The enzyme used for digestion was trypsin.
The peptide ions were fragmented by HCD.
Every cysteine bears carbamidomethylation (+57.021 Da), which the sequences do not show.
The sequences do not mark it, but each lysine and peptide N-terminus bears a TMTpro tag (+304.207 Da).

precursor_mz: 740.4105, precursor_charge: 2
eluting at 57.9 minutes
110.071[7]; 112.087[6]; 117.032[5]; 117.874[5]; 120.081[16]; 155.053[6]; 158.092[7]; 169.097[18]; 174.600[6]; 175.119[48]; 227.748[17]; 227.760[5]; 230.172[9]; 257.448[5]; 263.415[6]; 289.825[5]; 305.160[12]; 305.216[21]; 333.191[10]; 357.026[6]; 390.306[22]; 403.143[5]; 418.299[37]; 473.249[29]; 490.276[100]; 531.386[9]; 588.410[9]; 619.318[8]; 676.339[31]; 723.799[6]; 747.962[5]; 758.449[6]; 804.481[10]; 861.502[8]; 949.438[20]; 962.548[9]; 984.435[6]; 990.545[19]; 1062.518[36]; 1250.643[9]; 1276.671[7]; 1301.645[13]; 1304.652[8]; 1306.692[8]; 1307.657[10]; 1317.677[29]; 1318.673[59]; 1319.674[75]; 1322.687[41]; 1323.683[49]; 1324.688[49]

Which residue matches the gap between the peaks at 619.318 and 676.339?
The difference is 57.021, which corresponds to glycine (G), residue mass 57.021.

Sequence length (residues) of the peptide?
11 amino acid residues.

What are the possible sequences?
ILGSEGEPAFR [0.99]

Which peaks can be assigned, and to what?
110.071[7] unassigned; 112.087[6] imm(R-NH3); 117.032[5] unassigned; 117.874[5] unassigned; 120.081[16] imm(F); 155.053[6] unassigned; 158.092[7] y1-NH3; 169.097[18] internal PA; 174.600[6] unassigned; 175.119[48] y1; 227.748[17] unassigned; 227.760[5] unassigned; 230.172[9] unassigned; 257.448[5] unassigned; 263.415[6] unassigned; 289.825[5] unassigned; 305.160[12] y2-NH3; 305.216[21] cleaved tag; 333.191[10] unassigned; 357.026[6] unassigned; 390.306[22] a1; 403.143[5] unassigned; 418.299[37] b1; 473.249[29] y4-NH3; 490.276[100] y4; 531.386[9] b2; 588.410[9] b3; 619.318[8] y5; 676.339[31] y6; 723.799[6] unassigned; 747.962[5] unassigned; 758.449[6] unassigned; 804.481[10] b5; 861.502[8] b6; 949.438[20] y9; 962.548[9] a7; 984.435[6] unassigned; 990.545[19] b7; 1062.518[36] y10; 1250.643[9] unassigned; 1276.671[7] unassigned; 1301.645[13] unassigned; 1304.652[8] unassigned; 1306.692[8] unassigned; 1307.657[10] unassigned; 1317.677[29] unassigned; 1318.673[59] unassigned; 1319.674[75] unassigned; 1322.687[41] unassigned; 1323.683[49] unassigned; 1324.688[49] unassigned

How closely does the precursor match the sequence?
Expected m/z 740.4100; deviation +0.7 ppm.